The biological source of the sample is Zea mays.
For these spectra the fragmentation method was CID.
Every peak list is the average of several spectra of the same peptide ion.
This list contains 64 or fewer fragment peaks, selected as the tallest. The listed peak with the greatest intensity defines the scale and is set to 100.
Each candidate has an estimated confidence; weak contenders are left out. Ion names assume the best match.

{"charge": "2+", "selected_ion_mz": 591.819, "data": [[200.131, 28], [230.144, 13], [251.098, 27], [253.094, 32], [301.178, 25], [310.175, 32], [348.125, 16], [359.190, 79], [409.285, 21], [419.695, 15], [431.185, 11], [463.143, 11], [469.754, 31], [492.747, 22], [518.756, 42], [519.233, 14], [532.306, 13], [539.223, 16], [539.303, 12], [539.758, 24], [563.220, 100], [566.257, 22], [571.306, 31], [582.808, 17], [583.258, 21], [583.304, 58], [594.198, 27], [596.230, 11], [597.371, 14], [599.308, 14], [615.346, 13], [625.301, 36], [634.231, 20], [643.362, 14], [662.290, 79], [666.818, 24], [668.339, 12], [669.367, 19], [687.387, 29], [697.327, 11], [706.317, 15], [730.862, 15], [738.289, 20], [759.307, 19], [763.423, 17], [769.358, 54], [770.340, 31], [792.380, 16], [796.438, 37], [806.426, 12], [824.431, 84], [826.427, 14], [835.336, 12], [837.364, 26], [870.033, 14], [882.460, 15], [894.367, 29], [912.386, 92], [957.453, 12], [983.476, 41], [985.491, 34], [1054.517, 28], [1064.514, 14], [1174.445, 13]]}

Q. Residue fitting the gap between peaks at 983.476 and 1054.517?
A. The gap is 71.041, which matches alanine (A), residue mass 71.037.

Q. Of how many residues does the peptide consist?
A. It contains 10 residues.

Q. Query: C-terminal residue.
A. Lysine, K.

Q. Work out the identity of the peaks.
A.
* 359.190 = y3 +PDK
* 769.358 = y6 +C[Carbamidomethyl]IH
* 882.460 = y7 +L
* 983.476 = y8 +T
* 1054.517 = y9 +A
* 200.131 = b2 +KA
* 301.178 = b3 +T
* 687.387 = b6 +LC[Carbamidomethyl]I
* 824.431 = b7 +H
* 518.756 = b9^2 +PD
* 519.233 = y9-17^2
* 669.367 = b6-18
* 806.426 = b7-18
* 796.438 = a7
* 582.808 = p-18^2
* 583.304 = p-17^2

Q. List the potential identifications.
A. KATLC[Carbamidomethyl]IHPDK - 0.99